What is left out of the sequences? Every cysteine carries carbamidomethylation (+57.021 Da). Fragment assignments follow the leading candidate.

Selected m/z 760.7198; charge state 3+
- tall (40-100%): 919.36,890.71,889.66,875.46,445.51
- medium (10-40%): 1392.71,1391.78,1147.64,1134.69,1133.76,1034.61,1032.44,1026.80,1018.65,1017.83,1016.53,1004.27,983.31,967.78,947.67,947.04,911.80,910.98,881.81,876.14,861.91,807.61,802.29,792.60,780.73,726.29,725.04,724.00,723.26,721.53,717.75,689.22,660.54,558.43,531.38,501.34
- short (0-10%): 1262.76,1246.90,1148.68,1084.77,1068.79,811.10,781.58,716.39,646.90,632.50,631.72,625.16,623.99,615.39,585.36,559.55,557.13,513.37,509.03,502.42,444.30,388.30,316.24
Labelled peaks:
388.30	y3
501.34	y4
558.43	y5
721.53	y6
792.60	y7
889.66	y8
445.51	y8^2
1018.65	y9
1133.76	y10
1246.90	y11
623.99	y11^2
802.29	y14^2
875.46	y15^2
919.36	y16^2
983.31	y17^2
1026.80	y18^2
316.24	b3
444.30	b4
531.38	b5
807.61	b7
1034.61	b9
1147.64	b10
1262.76	b11
1391.78	b12
780.73	b14^2
861.91	b15^2
947.04	b17^2
1017.83	y18-H2O^2
513.37	b5-H2O
1016.53	b9-H2O
559.55	y5 isotope
1134.69	y10 isotope
1148.68	b10 isotope
1392.71	b12 isotope
Top candidate: [Formyl]-SLSQSFENLLDEPAYGLIQK 55% or S[Formyl]LSQSFENLLDEPAYGLIQK 20% or SLS[Formyl]QSFENLLDEPAYGLIQK 10%
The doubt is over which residue is modified.
Neutral mass: 2279.138 Da

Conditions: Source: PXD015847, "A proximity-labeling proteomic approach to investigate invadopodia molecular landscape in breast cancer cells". Sample: Homo sapiens. Sample details: strain: MDA-MB-231; material: cells; extract: avidin pulldown of biotinylated proteins. The digesting enzyme was trypsin. The data come from LTQ Orbitrap Velos. Fragments were measured at unit resolution, so match them within 0.5 m/z.